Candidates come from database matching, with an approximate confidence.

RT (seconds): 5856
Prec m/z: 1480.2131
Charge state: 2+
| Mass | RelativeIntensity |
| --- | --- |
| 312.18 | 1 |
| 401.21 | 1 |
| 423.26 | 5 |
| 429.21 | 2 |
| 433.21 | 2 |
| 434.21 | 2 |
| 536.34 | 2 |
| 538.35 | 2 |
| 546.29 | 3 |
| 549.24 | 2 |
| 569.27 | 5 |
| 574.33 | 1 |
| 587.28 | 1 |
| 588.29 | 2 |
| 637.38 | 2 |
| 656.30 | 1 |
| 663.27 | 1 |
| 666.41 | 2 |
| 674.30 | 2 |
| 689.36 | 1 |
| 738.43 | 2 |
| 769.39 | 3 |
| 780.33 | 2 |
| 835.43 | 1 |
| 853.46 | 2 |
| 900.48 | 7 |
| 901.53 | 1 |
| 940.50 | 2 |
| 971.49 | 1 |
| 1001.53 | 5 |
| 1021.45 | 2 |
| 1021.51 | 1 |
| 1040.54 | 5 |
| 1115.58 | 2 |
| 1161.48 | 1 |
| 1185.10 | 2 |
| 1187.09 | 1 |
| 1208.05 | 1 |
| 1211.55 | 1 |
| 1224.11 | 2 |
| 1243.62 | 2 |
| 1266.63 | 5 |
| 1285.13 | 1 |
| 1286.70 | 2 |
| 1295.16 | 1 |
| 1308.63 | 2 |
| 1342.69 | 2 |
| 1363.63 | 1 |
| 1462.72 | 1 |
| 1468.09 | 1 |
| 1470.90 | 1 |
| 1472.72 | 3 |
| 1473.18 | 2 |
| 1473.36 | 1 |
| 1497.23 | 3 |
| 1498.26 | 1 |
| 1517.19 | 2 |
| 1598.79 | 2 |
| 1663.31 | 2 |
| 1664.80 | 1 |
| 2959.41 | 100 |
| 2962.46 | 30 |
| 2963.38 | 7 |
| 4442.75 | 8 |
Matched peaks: {"y3": 423.26, "y4": 536.34, "y5": 637.38, "y6": 738.43, "y7": 853.46, "y8": 940.50, "y12": 1342.69, "y23(2+)": 1187.09, "b4": 429.21, "b6": 587.28, "b7": 674.30, "b9": 900.48, "b10": 1001.53, "b12": 1115.58, "b13": 1243.62, "b6-H2O": 569.27, "b7-H2O": 656.30, "b8-H2O": 769.39, "b11-H2O": 1040.54, "PFTS internal": 433.21}
Interpretation: [Gln->pyro-Glu]-QVAFSASLLTGGQEGSTGPFTSDTTLIYK 90%
Modifications: cyclisation to pyroglutamate on the N-terminus
Molecular formula: C132H203N31O46
Precursor mass error: -12.9 ppm
Explained intensity: 20%
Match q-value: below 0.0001
Source protein: Complement C1q tumor necrosis factor-related protein 3-like (LOC116036426, A0A8C9XI89)
Protein positions: 70-98
Observed mass: 2958.412 Da
Stretches of unproven order: Q1-F4, S5-A6, E14-T17, G18-T21, I27-K29

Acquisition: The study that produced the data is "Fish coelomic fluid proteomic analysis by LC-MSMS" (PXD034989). Protein cleavage by trypsin. Tandem mass spectra were obtained on timsTOF Pro.